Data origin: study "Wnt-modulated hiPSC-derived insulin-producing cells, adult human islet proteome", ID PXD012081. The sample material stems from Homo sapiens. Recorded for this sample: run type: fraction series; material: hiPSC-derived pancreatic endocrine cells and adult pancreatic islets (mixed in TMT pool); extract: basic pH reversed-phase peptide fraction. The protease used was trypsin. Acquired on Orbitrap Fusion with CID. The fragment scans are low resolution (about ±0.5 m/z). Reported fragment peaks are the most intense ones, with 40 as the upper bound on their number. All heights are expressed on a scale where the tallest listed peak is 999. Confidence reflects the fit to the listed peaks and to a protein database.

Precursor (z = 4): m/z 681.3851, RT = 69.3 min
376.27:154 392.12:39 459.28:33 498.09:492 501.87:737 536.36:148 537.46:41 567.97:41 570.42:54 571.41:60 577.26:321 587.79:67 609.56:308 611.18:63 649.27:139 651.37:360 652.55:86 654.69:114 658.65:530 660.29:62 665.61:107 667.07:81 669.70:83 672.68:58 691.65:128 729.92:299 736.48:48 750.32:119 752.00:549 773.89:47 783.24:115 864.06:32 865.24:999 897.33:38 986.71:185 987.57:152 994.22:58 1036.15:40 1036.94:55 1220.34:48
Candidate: [TMT6plex]-K[TMT6plex]K[TMT6plex]NDTLDPEPFVDC[Carbamidomethyl]K[TMT6plex] (confidence 0.99)
Formula: C110[13C]16H204N24[15N]4O35S | Precursor mass error: -2.6 ppm | Intensity explained: 76% | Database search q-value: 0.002 | Protein's organism: Homo sapiens
Peak assignments:
376.27 154 y1
392.12 39 ?
459.28 33 ?
498.09 492 y6++
501.87 737 b7+++
536.36 148 y2
537.46 41 y2 isotope
567.97 41 ?
570.42 54 ?
571.41 60 ?
577.26 321 b9+++
587.79 67 ?
609.56 308 b10+++
611.18 63 ?
649.27 139 ?
651.37 360 y3
652.55 86 y3 isotope
654.69 114 ?
658.65 530 b11+++
660.29 62 ?
665.61 107 ?
667.07 81 ?
669.70 83 ?
672.68 58 ?
691.65 128 b12+++
729.92 299 b13+++
736.48 48 ?
750.32 119 y4
752.00 549 b7++
773.89 47 ?
783.24 115 b14+++
864.06 32 ?
865.24 999 b9++
897.33 38 ?
986.71 185 ?
987.57 152 ?
994.22 58 ?
1036.15 40 ?
1036.94 55 ?
1220.34 48 ?